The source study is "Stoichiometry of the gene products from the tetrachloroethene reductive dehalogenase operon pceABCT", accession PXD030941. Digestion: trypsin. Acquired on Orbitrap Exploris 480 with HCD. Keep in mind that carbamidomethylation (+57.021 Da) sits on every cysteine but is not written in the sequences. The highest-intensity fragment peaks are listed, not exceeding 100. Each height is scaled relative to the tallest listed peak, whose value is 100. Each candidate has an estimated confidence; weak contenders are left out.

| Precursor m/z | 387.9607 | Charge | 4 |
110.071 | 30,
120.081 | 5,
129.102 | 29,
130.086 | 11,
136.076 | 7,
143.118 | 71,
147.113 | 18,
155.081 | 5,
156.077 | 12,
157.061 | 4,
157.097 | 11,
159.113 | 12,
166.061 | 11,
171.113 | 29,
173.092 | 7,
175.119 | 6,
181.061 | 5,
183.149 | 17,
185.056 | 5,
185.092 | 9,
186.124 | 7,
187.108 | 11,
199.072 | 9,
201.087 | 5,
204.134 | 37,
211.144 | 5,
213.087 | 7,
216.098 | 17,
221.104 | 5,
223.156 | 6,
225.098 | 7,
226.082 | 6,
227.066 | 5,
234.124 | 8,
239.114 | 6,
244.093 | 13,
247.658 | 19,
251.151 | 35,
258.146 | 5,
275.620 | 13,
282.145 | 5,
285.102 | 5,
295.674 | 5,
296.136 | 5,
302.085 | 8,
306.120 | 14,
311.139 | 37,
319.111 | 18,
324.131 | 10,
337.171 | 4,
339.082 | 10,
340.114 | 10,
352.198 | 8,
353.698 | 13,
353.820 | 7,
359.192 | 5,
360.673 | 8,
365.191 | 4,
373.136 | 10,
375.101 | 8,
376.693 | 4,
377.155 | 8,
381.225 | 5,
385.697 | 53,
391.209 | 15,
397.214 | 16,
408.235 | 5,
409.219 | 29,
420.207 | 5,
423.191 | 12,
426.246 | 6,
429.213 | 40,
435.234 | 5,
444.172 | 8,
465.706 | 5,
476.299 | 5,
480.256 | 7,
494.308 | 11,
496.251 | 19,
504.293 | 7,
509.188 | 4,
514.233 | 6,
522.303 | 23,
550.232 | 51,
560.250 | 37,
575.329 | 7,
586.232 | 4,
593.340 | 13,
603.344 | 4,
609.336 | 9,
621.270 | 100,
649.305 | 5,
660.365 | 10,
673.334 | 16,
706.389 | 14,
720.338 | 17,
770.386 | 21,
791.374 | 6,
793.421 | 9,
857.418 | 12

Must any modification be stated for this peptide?
Modified: yes (oxidation on M12).

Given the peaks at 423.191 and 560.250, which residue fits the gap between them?
The residue mass of histidine (H) is 137.059, which matches the gap of 137.059.

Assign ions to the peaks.
y6++ 385.697, y7++ 429.213, y4+ 560.250, b2+ 251.151, imm(H) 110.071, b4+ 409.219, y1-H2O+ 129.102, b5+ 522.303, y6+ 770.386, y4-CH4SO+ 496.251, y1+ 147.113, y5+ 673.334, y7-CH4SO++ 397.214, b4-H2O+ 391.209, y6-CH4SO+ 706.389, y6-CH4SO++ 353.698, b6+ 593.340, y7+ 857.418, y3+ 423.191, y1-NH3+ 130.086, a5+ 494.308, y7-CH4SO+ 793.421, y5-CH4SO+ 609.336, b3+ 352.198, b6-H2O+ 575.329, b5-H2O+ 504.293, a2+ 223.156, y3-CH4SO+ 359.192, a4+ 381.225, y2-H2O+ 258.146, int(HTG) 296.136, y7-H2O++ 420.207, int(SPIH) 435.234, y6-H2O++ 376.693, y5++ 337.171

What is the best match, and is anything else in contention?
  IHTGIAVSPIHM(ox)EK | 0.99

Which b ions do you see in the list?
b2, b3, b4, b5 and b6.

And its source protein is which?
2-isopropylmalate synthase (leuA, A0A857DJ76), residues 95 to 108.

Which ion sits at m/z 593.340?
m/z 593.340 is identified as b6+, representing the first 6 residues (IHTGIA), charge 1+.

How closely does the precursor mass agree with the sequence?
With a calculated m/z of 387.9605, the error comes to +0.4 ppm.